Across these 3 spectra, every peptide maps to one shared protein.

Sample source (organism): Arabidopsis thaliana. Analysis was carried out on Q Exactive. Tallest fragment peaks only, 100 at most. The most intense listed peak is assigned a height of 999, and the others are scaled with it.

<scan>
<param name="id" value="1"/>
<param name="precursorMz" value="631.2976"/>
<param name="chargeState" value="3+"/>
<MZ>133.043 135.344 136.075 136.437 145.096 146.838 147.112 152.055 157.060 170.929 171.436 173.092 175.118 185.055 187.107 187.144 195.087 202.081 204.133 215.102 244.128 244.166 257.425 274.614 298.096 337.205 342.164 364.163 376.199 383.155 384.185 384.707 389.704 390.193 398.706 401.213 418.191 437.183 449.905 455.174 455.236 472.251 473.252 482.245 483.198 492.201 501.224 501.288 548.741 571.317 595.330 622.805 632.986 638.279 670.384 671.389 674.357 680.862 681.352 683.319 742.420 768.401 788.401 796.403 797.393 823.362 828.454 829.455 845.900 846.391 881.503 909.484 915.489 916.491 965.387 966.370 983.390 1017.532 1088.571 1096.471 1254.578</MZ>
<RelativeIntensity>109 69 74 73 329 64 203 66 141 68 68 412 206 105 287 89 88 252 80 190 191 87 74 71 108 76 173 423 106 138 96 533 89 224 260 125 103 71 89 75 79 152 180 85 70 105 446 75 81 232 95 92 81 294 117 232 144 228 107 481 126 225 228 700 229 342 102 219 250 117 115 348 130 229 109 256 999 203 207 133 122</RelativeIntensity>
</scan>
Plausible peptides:
* SNPRNNLIC(cam)GQHHC(cam)GK - 0.99
Assignments:
| m/z | ion |
|---|---|
| 147.112 | y1 |
| 204.133 | y2 |
| 364.163 | y3 |
| 501.224 | y4 |
| 638.279 | y5 |
| 823.362 | y7 |
| 983.390 | y8 |
| 492.201 | y8 2+ |
| 1096.471 | y9 |
| 548.741 | y9 2+ |
| 845.900 | y14 2+ |
| 202.081 | b2 |
| 455.236 | b4 |
| 683.319 | b6 |
| 342.164 | b6 2+ |
| 796.403 | b7 |
| 398.706 | b7 2+ |
| 909.484 | b8 |
| 187.107 | y2-NH3 |
| 966.370 | y8-NH3 |
| 185.055 | b2-NH3 |
| 389.704 | b7-H2O 2+ |
| 390.193 | b7-NH3 2+ |
| 768.401 | a7 |
| 881.503 | a8 |
| 298.096 | internal HC(cam) |
| 482.245 | internal NPRN |
| 595.330 | internal PRNNL |
| 133.043 | imm C(cam) |
| 797.393 | b7 13C |
| 846.391 | y14 2+ 13C |

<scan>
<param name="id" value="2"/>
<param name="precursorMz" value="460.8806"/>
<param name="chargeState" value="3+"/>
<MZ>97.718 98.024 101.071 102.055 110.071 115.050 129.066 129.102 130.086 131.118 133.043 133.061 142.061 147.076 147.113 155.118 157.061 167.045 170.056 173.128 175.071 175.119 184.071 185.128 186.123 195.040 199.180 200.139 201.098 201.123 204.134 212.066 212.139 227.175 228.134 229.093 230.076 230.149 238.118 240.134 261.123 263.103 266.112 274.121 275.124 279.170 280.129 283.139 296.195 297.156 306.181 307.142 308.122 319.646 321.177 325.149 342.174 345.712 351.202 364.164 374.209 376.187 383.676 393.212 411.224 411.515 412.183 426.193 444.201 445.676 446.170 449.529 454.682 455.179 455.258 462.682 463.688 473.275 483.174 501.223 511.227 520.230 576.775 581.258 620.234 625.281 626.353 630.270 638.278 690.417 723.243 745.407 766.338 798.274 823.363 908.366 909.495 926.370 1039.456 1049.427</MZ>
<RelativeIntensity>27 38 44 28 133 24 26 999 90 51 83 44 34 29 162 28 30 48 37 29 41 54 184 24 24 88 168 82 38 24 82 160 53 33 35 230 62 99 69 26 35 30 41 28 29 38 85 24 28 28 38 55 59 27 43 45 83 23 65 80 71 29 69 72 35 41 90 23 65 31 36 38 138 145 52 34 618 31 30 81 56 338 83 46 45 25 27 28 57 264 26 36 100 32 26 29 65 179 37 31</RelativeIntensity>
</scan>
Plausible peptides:
* NNLICGQHHC(cam)GK - 0.99
Assignments:
| m/z | ion |
|---|---|
| 147.113 | y1 |
| 204.134 | y2 |
| 364.164 | y3 |
| 501.223 | y4 |
| 638.278 | y5 |
| 319.646 | y5 2+ |
| 766.338 | y6 |
| 383.676 | y6 2+ |
| 823.363 | y7 |
| 412.183 | y7 2+ |
| 926.370 | y8 |
| 463.688 | y8 2+ |
| 1039.456 | y9 |
| 520.230 | y9 2+ |
| 576.775 | y10 2+ |
| 229.093 | b2 |
| 342.174 | b3 |
| 455.258 | b4 |
| 129.102 | y1-H2O |
| 130.086 | y1-NH3 |
| 186.123 | y2-H2O |
| 455.179 | y8-NH3 2+ |
| 625.281 | y11-NH3 2+ |
| 212.066 | b2-NH3 |
| 325.149 | b3-NH3 |
| 201.098 | a2 |
| 274.121 | internal ICG |
| 101.071 | imm Q |
| 110.071 | imm H |
| 133.043 | imm C(cam) |

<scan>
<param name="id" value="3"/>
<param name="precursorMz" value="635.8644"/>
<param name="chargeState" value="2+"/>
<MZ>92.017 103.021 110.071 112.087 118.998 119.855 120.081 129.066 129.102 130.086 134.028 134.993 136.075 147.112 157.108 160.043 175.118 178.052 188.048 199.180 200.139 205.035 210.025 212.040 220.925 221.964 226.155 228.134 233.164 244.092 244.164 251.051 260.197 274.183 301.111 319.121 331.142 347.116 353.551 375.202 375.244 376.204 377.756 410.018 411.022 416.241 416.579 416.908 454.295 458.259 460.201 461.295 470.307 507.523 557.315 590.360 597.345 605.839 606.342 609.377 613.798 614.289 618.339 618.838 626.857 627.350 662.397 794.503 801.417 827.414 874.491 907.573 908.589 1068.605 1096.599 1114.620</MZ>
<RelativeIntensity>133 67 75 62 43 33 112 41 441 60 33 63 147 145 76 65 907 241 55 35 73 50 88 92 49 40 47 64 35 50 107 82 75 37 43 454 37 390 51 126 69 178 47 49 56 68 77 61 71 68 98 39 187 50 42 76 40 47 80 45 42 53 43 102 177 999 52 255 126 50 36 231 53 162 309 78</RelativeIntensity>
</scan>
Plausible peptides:
* C(cam)WLGKRPVVR - 0.99
Assignments:
| m/z | ion |
|---|---|
| 175.118 | y1 |
| 274.183 | y2 |
| 470.307 | y4 |
| 377.756 | y6 2+ |
| 347.116 | b2 |
| 460.201 | b3 |
| 801.417 | b6 |
| 1096.599 | b9 |
| 157.108 | y1-H2O |
| 609.377 | y5-NH3 |
| 794.503 | y7-NH3 |
| 907.573 | y8-NH3 |
| 454.295 | y8-NH3 2+ |
| 319.121 | a2 |
| 1068.605 | a9 |
| 626.857 | p-H2O 2+ |
| 627.350 | p-NH3 2+ |
| 112.087 | imm R-NH3 |
| 908.589 | y8-NH3 13C |

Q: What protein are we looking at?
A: Large ribosomal subunit protein uL2cz/uL2cy (rpl2-A, P56791).

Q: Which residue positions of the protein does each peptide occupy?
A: SNPRNNLICGQHHCGK (24-39), NNLICGQHHCGK (28-39), CWLGKRPVVR (210-219).

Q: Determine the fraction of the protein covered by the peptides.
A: Of 274 residues, they cover 26 (9%).